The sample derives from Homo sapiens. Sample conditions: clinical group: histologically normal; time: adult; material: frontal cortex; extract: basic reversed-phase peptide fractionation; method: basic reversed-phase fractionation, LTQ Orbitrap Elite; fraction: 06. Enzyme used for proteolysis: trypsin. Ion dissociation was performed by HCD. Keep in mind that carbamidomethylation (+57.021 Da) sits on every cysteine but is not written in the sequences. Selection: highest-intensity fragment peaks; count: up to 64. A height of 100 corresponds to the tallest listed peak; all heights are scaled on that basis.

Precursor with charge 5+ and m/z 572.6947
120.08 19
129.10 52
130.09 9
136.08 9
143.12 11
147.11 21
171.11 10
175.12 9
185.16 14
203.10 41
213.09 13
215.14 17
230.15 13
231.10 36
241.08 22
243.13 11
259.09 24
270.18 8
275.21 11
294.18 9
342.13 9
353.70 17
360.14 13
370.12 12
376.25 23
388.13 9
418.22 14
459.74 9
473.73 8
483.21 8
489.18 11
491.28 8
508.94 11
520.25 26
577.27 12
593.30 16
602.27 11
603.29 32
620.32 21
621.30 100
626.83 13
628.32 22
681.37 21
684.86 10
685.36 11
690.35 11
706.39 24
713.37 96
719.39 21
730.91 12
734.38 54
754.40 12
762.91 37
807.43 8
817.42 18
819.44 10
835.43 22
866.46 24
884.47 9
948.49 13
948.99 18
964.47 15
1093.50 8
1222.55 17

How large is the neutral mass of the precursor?
Taking the proton mass 1.00728 off the m/z and then multiplying by 5 gives 2858.437 Da.

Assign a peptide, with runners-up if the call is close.
  FRSETITEEELVGLM(+15.99)NKFVEDTKK: very high

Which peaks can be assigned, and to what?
{"120.08": "immonium F", "129.10": "y(1)-H2O", "130.09": "y(1)-NH3", "143.12": "int(GL-CO)", "147.11": "y(1)", "171.11": "int(GL)", "203.10": "int(ET-CO)", "213.09": "int(ET-H2O)", "215.14": "int(TI)", "230.15": "int(TK)", "231.10": "int(ET)", "241.08": "int(EE-H2O)", "243.13": "int(EL)", "259.09": "int(EE)", "270.18": "int(LVG)", "275.21": "y(2)", "342.13": "int(TEE-H2O)", "360.14": "int(TEE)", "370.12": "int(EEE-H2O)", "376.25": "y(3)", "388.13": "int(EEE)", "418.22": "b(7)(2+)", "473.73": "b(8)-H2O(2+)", "489.18": "int(TEEE)", "491.28": "y(4)", "508.94": "y(13)(3+)", "520.25": "b(4)", "593.30": "a(5)", "603.29": "b(5)-H2O", "620.32": "y(5)", "621.30": "b(5)", "628.32": "y(10)(2+)", "681.37": "y(12)-CH4SO(2+)", "684.86": "y(11)(2+)", "685.36": "y(11)(2+)+i", "706.39": "a(6)", "713.37": "y(12)(2+)", "719.39": "y(6)", "730.91": "y(13)-CH4SO(2+)", "734.38": "b(6)", "754.40": "y(13)-NH3(2+)", "762.91": "y(13)(2+)", "807.43": "a(7)", "817.42": "b(7)-H2O", "819.44": "y(14)(2+)", "835.43": "b(7)", "866.46": "y(7)", "948.49": "y(16)(2+)", "948.99": "y(16)(2+)+i", "964.47": "b(8)", "1093.50": "b(9)", "1222.55": "b(10)"}

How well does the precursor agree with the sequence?
The calculated m/z comes out at 572.6947, for an error of 0.0 ppm.